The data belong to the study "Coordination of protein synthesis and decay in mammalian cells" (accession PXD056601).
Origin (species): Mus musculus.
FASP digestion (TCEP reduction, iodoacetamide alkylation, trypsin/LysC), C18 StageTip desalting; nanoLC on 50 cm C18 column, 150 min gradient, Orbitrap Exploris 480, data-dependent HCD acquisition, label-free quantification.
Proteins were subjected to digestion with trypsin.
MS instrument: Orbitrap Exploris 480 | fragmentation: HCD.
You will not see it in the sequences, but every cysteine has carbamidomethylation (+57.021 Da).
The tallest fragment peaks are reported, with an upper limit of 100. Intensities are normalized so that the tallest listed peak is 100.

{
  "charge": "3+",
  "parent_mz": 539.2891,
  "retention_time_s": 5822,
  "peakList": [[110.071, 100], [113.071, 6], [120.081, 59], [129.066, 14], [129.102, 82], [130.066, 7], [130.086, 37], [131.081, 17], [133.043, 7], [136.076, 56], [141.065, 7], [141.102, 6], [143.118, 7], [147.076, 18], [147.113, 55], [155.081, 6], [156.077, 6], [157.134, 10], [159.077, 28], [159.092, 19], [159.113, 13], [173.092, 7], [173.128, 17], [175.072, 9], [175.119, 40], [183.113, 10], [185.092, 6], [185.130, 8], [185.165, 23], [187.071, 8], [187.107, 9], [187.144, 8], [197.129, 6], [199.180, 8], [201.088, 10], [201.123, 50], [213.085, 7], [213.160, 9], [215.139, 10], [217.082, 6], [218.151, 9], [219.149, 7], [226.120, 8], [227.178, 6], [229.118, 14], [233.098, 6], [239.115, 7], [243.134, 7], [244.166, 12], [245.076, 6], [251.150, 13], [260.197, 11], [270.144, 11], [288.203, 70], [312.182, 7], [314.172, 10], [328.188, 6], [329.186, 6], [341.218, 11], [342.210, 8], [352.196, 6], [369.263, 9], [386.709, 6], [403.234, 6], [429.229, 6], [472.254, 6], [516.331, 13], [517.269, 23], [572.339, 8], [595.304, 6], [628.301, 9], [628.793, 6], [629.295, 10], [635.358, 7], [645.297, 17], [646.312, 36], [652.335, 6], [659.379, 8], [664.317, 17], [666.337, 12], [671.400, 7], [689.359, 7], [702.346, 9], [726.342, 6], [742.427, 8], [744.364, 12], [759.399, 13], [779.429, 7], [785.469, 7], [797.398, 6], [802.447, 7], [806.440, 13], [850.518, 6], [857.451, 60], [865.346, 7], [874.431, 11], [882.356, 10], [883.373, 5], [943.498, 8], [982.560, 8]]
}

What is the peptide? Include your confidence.
LVRFPEDLENDIR (prob. 0.90)

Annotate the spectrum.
{"imm(F)": 120.08, "y(1)": 175.12, "a(2)": 185.17, "b(2)": 213.16, "y(2)": 288.20, "b(3)": 369.26, "y(3)": 403.23, "b(7)++": 429.23, "b(4)": 516.33, "y(4)": 517.27, "y(5)-H2O": 628.30, "y(5)-NH3": 629.30, "y(5)": 646.31, "y(11)++": 702.35, "b(6)": 742.43, "y(6)": 759.40, "b(7)": 857.45, "y(7)": 874.43}

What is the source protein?
Histone acetyltransferase type B catalytic subunit (Hat1, Q8BY71), residues 34 to 46.

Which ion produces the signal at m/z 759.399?
That's y(6) at m/z 759.399, in other words the last 6 residues (LENDIR), charge 1+.

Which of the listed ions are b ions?
b2, b3, b4, b6 and b7.